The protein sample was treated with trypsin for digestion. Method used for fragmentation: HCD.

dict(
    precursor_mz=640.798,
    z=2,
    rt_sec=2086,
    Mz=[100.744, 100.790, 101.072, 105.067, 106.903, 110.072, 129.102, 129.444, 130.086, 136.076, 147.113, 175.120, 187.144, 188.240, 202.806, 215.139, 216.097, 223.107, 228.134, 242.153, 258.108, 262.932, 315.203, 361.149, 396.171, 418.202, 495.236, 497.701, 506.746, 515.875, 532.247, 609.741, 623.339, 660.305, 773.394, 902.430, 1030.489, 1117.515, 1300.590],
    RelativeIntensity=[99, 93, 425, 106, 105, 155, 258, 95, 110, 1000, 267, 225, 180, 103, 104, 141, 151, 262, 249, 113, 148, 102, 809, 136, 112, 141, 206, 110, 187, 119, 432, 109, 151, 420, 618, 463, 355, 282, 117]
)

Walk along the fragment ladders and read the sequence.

The neutral mass of the precursor (m/z 640.798, 2+) is 1279.581 Da.

y-ion ladder, read starting at the C-terminus, from H2O plus a proton (19.018):
y1 175.120: +156.102 = R
y3 418.202: +243.082 = a gap that may be D + Q, or E + N, or G + W (this step gives no order)
y4 532.247: +114.045 = N
y5 660.305: +128.058 = Q
y6 773.394: +113.089 = L/I
y7 902.430: +129.036 = E
y8 1030.489: +128.059 = Q
y9 1117.515: +87.026 = S
End of the y ladder to MH+: 163.07 = Y

From these steps alone: YSQELQN<gap 243.082>R. Any L could be I.

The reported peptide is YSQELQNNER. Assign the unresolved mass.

The gap of 243.082 is NE, calculated 243.086.
The peptide's calculated mass is 1279.579 Da.

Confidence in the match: 0.99
Ion assignments: 175.120: y1, 418.202: y3, 532.247: y4, 660.305: y5, 773.394: y6, 902.430: y7, 1030.489: y8, 1117.515: y9, 506.746: y8-H2O 2+, 361.149: b3-H2O, 223.107: a2, 216.097: internal SQ, 258.108: internal QE, 101.072: imm(Q), 136.076: imm(Y)